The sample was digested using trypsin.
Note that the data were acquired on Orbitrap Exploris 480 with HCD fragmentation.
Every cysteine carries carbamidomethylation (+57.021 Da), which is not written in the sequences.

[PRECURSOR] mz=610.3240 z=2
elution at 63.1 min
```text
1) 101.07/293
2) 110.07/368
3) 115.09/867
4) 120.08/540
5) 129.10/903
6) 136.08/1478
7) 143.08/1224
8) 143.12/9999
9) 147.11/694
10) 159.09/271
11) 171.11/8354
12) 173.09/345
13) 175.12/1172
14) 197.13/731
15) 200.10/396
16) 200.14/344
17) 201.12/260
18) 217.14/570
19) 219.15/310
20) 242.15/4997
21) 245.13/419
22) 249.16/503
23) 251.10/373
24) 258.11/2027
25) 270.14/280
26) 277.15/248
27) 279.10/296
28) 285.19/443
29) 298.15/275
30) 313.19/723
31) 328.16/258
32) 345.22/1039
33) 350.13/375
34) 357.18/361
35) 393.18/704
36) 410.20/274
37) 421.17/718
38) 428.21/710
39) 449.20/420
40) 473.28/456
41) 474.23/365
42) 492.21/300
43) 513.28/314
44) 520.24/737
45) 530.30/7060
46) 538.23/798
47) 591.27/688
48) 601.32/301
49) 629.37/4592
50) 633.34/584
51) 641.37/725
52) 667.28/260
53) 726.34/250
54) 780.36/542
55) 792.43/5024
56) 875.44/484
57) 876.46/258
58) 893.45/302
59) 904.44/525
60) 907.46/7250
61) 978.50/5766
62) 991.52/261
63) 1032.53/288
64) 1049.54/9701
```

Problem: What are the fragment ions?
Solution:
175.12	y1
345.22	y3
473.28	y4
530.30	y5
629.37	y6
792.43	y7
907.46	y8
978.50	y9
1049.54	y10
171.11	b2
242.15	b3
313.19	b4
428.21	b5
591.27	b6
513.28	y5-NH3
410.20	b5-H2O
143.12	a2
285.19	a4
601.32	prec-H2O(2+)
115.09	int(AA-CO)
143.08	int(AA)
251.10	int(DY-CO)
258.11	int(AAD)
279.10	int(DY)
350.13	int(ADY)
357.18	int(VAAD)
449.20	int(ADYV)
101.07	imm Q
136.08	imm Y

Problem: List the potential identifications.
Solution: AVAADYVGQGIR (99%)

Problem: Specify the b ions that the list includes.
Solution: b2, b3, b4, b5 and b6.

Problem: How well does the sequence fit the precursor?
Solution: Error -1.8 ppm vs. calculated m/z 610.3251.